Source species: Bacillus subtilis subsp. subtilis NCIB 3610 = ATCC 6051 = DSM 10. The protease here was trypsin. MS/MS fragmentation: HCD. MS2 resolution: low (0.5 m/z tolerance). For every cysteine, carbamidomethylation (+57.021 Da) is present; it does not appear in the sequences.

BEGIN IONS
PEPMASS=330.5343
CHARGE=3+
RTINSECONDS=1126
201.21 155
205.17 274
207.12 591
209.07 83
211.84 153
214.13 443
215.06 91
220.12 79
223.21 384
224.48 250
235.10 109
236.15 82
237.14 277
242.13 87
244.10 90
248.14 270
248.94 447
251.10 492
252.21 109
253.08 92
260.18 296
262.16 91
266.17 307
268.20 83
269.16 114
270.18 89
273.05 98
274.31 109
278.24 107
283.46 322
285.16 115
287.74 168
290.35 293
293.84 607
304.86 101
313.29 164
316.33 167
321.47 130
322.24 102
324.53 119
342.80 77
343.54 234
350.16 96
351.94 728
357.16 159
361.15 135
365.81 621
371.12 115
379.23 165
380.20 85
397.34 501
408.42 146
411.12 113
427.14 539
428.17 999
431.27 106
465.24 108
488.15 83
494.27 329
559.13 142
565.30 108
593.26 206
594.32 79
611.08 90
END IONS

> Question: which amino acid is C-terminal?
Lysine, symbol K.

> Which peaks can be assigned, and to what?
[(260.18, "y2 +IK"), (397.34, "y3 +H"), (248.94, "y4++ +V"), (427.14, "y7++ +KLD"), (266.17, "b2 +HK"), (379.23, "b3 +L"), (494.27, "b4 +D"), (593.26, "b5 +V"), (365.81, "b6++ +H"), (242.13, "y2-H2O or y6+++"), (248.14, "b2-H2O or b4++")]

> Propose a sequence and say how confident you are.
HKLDVHIK - secure, 99%

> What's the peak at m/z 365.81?
m/z: 365.81 | Ion: b6++ | Description: the first 6 residues (HKLDVH), charge 2+